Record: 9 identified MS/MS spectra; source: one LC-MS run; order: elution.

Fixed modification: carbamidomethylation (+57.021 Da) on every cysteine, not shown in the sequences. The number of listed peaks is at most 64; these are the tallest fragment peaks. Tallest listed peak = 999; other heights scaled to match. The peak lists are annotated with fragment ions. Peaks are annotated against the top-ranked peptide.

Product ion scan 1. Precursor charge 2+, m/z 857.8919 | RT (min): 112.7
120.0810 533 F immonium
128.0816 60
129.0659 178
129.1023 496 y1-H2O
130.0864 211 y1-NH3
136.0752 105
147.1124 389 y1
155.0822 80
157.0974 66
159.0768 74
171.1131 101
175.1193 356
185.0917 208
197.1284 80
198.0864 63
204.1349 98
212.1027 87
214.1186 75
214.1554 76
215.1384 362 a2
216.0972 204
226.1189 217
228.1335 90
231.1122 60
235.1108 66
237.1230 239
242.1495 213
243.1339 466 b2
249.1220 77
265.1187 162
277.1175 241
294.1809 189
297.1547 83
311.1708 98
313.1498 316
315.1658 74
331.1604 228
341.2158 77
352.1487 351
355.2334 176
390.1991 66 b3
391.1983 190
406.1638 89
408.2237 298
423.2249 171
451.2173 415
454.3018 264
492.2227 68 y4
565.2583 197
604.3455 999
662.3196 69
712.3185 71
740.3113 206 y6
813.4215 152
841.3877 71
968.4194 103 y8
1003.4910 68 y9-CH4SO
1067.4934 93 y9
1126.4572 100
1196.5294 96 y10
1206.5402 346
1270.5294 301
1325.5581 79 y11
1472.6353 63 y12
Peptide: IEFEEVDITM(ox)SEEK - very strong
Monoisotopic mass: 1713.7655 Da
Precursor mass error: +2.2 ppm
Taxon: Taeniopygia guttata
Observed mass: 1713.769 Da
Residues whose order the peaks leave open: I1-E2, D7-I8, T9-M10, S11-E13

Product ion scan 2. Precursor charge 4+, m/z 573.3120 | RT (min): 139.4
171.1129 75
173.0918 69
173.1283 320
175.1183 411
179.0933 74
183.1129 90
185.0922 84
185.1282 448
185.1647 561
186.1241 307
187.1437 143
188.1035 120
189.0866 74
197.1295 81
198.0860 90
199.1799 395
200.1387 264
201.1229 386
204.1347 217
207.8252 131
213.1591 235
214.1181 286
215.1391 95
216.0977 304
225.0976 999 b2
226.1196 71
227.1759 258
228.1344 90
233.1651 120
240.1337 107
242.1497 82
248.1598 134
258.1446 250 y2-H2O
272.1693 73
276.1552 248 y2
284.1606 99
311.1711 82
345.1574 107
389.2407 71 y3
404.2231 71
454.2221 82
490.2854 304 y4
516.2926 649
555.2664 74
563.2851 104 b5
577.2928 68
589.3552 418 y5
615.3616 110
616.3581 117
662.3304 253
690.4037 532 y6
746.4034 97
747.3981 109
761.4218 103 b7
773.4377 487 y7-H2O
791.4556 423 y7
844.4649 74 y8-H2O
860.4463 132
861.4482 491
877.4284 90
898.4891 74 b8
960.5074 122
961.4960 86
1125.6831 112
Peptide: HSPQLVVHVGVSGMATTVTLEK - strong
Monoisotopic mass: 2289.2151 Da
Precursor mass error: +1.7 ppm
Observed mass: 2289.219 Da
Residues whose order the peaks leave open: H1-S2, P3-L5, V9-A15, E21-K22

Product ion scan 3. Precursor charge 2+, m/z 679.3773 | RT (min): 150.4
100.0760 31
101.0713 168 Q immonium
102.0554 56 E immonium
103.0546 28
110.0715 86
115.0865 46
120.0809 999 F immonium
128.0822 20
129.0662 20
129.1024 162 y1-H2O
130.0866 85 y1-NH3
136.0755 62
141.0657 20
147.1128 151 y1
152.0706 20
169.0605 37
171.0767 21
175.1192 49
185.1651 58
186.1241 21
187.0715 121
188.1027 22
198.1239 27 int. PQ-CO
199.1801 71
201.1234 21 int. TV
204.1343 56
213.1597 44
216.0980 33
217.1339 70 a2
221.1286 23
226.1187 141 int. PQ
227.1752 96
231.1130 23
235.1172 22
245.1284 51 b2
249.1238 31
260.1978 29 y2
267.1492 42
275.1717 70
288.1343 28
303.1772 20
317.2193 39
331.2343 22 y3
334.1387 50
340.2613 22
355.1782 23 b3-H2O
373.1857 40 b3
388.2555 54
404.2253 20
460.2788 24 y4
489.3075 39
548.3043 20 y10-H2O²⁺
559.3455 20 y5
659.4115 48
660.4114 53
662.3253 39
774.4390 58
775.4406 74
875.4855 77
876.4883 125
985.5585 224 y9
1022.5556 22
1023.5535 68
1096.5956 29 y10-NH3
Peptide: FPQPETVVEALK - strong
Monoisotopic mass: 1356.7289 Da
Precursor mass error: +8.2 ppm
Taxon: Taeniopygia guttata
Observed mass: 1356.740 Da
Residues whose order the peaks leave open: F1-P2, P4-V7

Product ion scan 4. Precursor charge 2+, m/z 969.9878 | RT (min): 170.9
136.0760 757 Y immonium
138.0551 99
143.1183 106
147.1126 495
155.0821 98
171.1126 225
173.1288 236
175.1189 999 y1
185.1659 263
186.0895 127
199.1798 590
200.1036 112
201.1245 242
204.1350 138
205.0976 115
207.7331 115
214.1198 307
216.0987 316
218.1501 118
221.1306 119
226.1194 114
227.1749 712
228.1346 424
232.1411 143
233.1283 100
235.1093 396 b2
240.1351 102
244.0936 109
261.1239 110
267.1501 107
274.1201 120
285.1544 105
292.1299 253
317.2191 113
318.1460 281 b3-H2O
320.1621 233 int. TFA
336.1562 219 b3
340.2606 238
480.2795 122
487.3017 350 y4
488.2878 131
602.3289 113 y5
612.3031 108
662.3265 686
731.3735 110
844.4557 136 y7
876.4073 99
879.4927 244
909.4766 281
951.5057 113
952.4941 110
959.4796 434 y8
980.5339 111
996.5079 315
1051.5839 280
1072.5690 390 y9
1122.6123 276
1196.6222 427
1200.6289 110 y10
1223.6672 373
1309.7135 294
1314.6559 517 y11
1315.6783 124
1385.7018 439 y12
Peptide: AYTFAANQIDEIDAQLR - strong
Monoisotopic mass: 1937.9483 Da
Precursor mass error: +6.6 ppm
Taxon: Taeniopygia guttata
Observed mass: 1937.961 Da
Residues whose order the peaks leave open: A1-Y2, F4-A5, E11-I12, A14-L16
Likely also present: GFSYLM(ox)TAATGVATAYVAK (2+), giving y1 147.1126, b2 205.0976, y2 218.1501, b3 292.1299, y3 317.2191, y9 879.4927, y11 1051.5839, y12 1122.6123, y13 1223.6672

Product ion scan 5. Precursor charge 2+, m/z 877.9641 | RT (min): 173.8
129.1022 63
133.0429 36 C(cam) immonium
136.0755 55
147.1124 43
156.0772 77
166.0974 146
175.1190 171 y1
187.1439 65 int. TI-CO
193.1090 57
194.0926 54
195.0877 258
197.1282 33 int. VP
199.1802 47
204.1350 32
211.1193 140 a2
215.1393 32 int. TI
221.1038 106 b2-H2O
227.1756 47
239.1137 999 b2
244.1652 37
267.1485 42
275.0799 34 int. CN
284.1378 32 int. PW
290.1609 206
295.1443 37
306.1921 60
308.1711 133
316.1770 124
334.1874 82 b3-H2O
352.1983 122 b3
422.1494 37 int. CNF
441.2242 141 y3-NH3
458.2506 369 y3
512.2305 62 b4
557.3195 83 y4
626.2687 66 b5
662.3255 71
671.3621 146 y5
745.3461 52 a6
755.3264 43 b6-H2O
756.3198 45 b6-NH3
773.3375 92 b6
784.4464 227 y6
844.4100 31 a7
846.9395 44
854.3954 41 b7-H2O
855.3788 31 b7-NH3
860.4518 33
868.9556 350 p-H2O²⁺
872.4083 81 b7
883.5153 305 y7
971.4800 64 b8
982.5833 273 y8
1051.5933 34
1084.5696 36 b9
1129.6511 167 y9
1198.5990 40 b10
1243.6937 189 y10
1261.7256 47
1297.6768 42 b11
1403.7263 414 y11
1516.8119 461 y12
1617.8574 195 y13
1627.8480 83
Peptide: HTICNFVVLNVPWR - very strong
Monoisotopic mass: 1753.9086 Da
Precursor mass error: +2.9 ppm
Observed mass: 1753.914 Da
Residues whose order the peaks leave open: P12-W13

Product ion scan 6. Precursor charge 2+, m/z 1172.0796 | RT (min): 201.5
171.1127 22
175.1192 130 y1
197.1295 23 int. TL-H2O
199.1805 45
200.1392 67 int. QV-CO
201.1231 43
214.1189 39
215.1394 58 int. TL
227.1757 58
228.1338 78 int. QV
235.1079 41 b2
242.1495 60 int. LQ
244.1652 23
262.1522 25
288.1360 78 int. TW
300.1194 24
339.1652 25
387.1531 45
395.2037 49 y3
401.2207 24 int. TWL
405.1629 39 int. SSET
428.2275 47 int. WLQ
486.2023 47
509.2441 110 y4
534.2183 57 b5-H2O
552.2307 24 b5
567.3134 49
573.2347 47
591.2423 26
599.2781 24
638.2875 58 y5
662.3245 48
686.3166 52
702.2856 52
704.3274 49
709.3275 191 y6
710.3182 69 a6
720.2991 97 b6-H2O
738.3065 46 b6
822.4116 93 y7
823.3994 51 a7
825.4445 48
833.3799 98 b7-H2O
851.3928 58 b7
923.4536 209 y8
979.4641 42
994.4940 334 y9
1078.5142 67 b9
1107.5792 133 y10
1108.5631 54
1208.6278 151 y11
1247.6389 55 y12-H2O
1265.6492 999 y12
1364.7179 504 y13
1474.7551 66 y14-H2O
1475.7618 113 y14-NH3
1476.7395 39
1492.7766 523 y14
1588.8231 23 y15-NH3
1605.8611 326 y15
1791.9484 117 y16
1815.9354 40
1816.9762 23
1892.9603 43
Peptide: FSSETWLQVGTLATLAENGYR - very strong
Monoisotopic mass: 2342.1543 Da
Precursor mass error: -4.1 ppm
Taxon: Taeniopygia guttata
Observed mass: 2342.145 Da
Residues whose order the peaks leave open: F1-S2, S3-T5, G19-Y20

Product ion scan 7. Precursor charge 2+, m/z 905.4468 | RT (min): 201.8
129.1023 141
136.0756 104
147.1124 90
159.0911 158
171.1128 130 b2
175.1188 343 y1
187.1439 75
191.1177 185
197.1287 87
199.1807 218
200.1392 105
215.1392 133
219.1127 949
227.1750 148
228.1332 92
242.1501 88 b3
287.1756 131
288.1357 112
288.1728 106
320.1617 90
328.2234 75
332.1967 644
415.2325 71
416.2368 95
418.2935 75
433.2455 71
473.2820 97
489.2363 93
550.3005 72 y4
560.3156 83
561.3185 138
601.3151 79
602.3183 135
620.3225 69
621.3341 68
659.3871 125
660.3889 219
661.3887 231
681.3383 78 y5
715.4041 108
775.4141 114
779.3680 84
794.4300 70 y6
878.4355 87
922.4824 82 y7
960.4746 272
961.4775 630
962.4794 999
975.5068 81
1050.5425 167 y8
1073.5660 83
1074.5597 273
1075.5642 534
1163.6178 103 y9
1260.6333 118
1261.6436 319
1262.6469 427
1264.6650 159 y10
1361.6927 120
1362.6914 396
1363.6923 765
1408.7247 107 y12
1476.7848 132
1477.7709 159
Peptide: LGACGSTLQQLMEVFR - strong
Monoisotopic mass: 1808.8913 Da
Precursor mass error: -6.8 ppm
Taxon: Taeniopygia guttata
Observed mass: 1808.879 Da
Residues whose order the peaks leave open: L1-G2, G5-S6, E13-F15

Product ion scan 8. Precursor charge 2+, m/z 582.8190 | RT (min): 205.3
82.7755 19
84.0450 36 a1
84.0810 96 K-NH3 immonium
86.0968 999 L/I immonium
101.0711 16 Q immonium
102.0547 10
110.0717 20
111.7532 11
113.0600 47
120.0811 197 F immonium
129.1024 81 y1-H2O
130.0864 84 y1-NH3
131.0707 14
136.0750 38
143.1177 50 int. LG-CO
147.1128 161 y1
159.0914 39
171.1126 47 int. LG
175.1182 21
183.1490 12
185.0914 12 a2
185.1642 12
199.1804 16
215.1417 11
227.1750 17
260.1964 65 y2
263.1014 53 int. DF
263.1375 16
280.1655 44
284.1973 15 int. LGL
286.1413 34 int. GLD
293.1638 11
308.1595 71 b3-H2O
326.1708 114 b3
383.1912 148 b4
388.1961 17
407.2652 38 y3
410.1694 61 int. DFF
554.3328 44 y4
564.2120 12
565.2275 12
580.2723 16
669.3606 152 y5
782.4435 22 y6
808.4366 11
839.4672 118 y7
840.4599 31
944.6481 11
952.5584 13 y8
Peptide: (pyro)-QTLGLDFFLK - very strong
Monoisotopic mass: 1163.6227 Da
Precursor mass error: +0.7 ppm
Taxon: Taeniopygia guttata
Observed mass: 1163.623 Da
Residues whose order the peaks leave open: Q1-T2

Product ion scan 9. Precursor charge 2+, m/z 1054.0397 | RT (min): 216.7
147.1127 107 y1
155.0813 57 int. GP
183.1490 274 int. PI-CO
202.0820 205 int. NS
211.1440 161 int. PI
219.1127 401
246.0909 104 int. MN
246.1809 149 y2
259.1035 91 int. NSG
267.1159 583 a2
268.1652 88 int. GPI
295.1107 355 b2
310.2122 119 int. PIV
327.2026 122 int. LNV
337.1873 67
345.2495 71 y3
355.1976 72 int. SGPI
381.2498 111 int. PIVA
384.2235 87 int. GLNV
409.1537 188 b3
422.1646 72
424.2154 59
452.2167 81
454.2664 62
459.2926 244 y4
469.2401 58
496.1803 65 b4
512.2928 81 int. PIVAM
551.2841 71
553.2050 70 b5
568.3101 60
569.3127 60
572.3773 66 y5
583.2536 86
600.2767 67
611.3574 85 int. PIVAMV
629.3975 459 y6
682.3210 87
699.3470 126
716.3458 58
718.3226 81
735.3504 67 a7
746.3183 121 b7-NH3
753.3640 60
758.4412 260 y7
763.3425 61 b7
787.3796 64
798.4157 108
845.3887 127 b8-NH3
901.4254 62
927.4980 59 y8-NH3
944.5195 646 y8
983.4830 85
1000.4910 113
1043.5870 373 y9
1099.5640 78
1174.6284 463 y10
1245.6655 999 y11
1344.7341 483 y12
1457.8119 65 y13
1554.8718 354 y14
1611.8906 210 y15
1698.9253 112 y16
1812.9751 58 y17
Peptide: YMNSGPIVAMVWEGLNVVK - very strong
Monoisotopic mass: 2106.0642 Da
Precursor mass error: +0.3 ppm
Observed mass: 2106.065 Da
Residues whose order the peaks leave open: Y1-M2

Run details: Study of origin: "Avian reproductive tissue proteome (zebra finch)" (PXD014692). Derived from Taeniopygia guttata. Proteins were cut into peptides with trypsin. Instrument used: Q Exactive. Fragmentation used: HCD.